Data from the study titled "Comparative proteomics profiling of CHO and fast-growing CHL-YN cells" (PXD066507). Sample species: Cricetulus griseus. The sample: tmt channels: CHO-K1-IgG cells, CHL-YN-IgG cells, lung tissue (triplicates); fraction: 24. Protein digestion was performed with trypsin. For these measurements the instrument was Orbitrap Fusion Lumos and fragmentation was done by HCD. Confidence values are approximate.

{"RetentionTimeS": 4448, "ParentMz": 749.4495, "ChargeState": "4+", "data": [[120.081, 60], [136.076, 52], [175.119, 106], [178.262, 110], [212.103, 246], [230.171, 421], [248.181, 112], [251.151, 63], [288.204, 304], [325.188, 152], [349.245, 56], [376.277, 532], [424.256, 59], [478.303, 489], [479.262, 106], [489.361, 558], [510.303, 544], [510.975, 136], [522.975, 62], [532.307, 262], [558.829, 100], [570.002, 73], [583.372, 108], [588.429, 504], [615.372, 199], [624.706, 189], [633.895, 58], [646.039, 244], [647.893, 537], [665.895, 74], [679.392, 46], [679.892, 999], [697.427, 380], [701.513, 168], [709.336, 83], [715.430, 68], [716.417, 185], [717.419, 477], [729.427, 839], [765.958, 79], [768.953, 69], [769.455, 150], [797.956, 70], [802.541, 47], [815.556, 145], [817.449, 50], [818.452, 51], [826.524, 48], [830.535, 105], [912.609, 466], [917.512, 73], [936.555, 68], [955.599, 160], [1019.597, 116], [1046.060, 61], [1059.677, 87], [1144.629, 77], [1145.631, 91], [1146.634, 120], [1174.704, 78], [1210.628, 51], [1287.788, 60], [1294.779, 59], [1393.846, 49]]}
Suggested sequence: [+229.1629]-K[+229.1629]GM[+15.9949]LDPLEVHLLDFPNIVIK[+229.1629] (confident, 99%)
Calculated mass: 2993.7596 Da
Precursor error: +3.1 ppm
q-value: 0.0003
Source protein: Pre-mRNA-processing-splicing factor 8 (Prpf8, A0A9J7GDA7)
Organism: Cricetulus griseus
Order not shown by the fragments: K1-D5
Peak labels: 120.081 -> immonium F | 212.103 -> int(PN) | 230.171 -> intact tag | 251.151 -> int(HL) | 325.188 -> int(PNI) | 376.277 -> y1 | 424.256 -> int(PNIV) | 479.262 -> int(LEVH) | 489.361 -> y2 | 510.303 -> b5^2 | 532.307 -> b10^3 | 558.829 -> b6^2 | 570.002 -> b11^3 | 588.429 -> y3 | 615.372 -> b7^2 | 646.039 -> b13^3 | 679.892 -> b8^2 | 701.513 -> y4 | 729.427 -> b9^2 | 797.956 -> b10^2 | 815.556 -> y5 | 912.609 -> y6 | 955.599 -> b5-CH4SO | 1019.597 -> b5 | 1059.677 -> y7 | 1174.704 -> y8 | 1287.788 -> y9 | 1294.779 -> b8-CH4SO | 1393.846 -> b9-CH4SO